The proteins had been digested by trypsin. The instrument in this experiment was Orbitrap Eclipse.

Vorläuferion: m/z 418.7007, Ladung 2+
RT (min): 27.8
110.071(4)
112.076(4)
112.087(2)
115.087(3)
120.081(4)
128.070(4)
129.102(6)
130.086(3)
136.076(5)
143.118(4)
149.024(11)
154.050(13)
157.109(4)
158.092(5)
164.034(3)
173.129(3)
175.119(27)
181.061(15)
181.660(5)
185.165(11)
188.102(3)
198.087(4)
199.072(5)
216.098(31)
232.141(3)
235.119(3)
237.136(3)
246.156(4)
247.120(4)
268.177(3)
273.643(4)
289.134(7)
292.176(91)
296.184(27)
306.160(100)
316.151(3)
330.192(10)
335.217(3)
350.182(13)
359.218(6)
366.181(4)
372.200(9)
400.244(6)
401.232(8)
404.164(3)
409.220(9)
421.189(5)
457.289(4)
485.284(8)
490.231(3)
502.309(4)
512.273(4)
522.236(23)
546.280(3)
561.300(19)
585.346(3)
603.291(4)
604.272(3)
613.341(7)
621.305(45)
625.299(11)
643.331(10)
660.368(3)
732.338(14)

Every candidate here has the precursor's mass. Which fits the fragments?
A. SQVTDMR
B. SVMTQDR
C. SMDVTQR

Select A (SQVTDMR). Looking at matched b and y ions, we get 6 for A, 1 for B and 1 for C.

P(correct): 99%
What each peak is: y1 = 175.119 | y2 = 306.160 | y3 = 421.189 | y4 = 522.236 | y5 = 621.305 | b2 = 216.098 | y1-18 = 157.109 | y1-17 = 158.092 | y2-17 = 289.134 | y3-17 = 404.164 | y5-18 = 603.291 | y5-17 = 604.272 | y6-17 = 732.338 | y6-18(2+) = 366.181 | b2-18 = 198.087 | b2-17 = 199.072 | a2 = 188.102 | internal VTD = 316.151 | Imm-R-17 = 112.087